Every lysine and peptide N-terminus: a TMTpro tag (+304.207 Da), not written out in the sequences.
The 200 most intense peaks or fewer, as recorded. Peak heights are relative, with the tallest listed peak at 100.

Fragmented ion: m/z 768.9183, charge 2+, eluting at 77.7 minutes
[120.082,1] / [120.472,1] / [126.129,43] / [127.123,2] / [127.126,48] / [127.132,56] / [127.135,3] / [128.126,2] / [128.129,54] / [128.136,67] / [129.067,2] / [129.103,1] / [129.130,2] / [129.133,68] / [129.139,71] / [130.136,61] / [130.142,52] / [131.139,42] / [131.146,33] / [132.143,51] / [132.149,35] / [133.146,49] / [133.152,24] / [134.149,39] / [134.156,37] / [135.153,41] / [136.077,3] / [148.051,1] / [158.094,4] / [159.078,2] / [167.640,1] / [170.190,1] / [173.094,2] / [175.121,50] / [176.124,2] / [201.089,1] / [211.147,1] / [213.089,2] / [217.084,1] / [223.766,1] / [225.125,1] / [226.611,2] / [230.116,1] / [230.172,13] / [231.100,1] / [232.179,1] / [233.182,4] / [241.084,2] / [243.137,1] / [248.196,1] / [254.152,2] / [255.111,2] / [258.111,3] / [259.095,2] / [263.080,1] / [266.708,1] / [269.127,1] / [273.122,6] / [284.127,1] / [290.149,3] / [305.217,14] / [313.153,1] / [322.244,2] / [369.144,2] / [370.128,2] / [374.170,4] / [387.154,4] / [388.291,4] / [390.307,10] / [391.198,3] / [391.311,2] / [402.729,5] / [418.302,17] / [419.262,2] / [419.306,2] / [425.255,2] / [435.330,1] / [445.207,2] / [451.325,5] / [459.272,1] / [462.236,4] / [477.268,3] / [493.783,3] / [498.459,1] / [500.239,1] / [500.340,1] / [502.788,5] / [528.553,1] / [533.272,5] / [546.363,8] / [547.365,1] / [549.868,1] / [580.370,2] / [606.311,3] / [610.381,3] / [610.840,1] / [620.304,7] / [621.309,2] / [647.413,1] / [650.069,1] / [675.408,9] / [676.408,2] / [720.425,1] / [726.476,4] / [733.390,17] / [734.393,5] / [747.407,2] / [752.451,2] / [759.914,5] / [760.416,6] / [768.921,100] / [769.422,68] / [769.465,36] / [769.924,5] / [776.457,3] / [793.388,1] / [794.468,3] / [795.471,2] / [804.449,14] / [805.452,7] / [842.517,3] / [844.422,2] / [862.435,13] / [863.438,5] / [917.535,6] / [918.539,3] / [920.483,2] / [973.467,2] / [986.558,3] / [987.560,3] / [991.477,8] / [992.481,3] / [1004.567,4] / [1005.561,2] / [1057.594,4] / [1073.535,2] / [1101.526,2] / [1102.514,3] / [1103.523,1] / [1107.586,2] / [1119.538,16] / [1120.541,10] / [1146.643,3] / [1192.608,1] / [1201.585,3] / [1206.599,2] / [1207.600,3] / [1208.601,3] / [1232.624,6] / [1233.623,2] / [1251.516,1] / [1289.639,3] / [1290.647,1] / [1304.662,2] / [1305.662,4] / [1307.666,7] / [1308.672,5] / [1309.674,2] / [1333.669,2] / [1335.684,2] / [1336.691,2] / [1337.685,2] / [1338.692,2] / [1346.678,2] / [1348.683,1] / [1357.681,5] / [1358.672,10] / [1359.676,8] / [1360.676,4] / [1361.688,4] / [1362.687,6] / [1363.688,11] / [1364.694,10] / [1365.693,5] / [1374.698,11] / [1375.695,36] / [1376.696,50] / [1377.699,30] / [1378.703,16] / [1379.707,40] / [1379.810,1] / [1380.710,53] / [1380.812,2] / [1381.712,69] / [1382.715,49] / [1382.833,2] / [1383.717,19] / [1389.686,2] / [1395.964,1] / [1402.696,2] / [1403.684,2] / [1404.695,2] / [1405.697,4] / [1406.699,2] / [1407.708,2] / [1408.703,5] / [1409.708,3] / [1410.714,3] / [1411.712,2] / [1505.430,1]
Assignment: LQEELSAATDR, high, 99%
PTMs: only the fixed ones
Molecular formula: C58[13C]7H110N16[15N]2O24
Theoretical neutral mass: 1535.8116 Da
Precursor mass error: +6.8 ppm
Explained intensity: 66%
Bond coverage: 10 of 10
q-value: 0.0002
Source protein: RUN and FYVE domain-containing protein 1 (Rufy1, Q8BIJ7)
Species: Mus musculus
Measured neutral mass: 1535.822 Da
Peak annotations: 126.129 tag reporter, 127.123 tag reporter, 127.126 tag reporter, 127.132 tag reporter, 127.135 tag reporter, 128.126 tag reporter, 128.129 tag reporter, 128.136 tag reporter, 129.130 tag reporter, 129.133 tag reporter, 129.139 tag reporter, 130.136 tag reporter, 130.142 tag reporter, 131.139 tag reporter, 131.146 tag reporter, 132.143 tag reporter, 132.149 tag reporter, 133.146 tag reporter, 133.152 tag reporter, 134.149 tag reporter, 134.156 tag reporter, 135.153 tag reporter, 158.094 y1-NH3, 175.121 y1, 176.124 y1 M+1, 230.116 SAA internal, 273.122 y2-NH3, 290.149 y2, 305.217 cleaved tag, 369.144 QEE-H2O internal, 374.170 y3-NH3, 387.154 QEE internal, 390.307 a1, 391.198 y3, 391.311 a1 M+1, 418.302 b1, 419.306 b1 M+1, 445.207 y4-NH3, 462.236 y4, 500.239 QEEL internal, 533.272 y5, 546.363 b2, 547.365 b2 M+1, 620.304 y6, 621.309 y6 M+1, 647.413 a3, 675.408 b3, 676.408 b3 M+1, 733.390 y7, 734.393 y7 M+1, 759.914 prec-H2O++, 760.416 prec-H2O++ M+1, 768.921 prec++, 769.422 prec++ M+1, 769.924 prec++ M+2, 776.457 a4, 804.449 b4, 805.452 b4 M+1, 844.422 y8-H2O, 862.435 y8, 863.438 y8 M+1, 917.535 b5, 918.539 b5 M+1, 973.467 y9-H2O, 986.558 b6-H2O, 987.560 b6-H2O M+1, 991.477 y9, 992.481 y9 M+1, 1004.567 b6, 1057.594 b7-H2O, 1101.526 y10-H2O, 1102.514 y10-NH3, 1103.523 y10-NH3 M+1, 1119.538 y10, 1120.541 y10 M+1, 1146.643 b8

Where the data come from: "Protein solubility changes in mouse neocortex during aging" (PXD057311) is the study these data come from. Source species: Mus musculus. Recorded for this sample: run type: fraction series; material: neocortex; fraction: basic pH fraction 42. Digestion enzyme: trypsin. MS/MS on Orbitrap Exploris 480, fragmentation by HCD.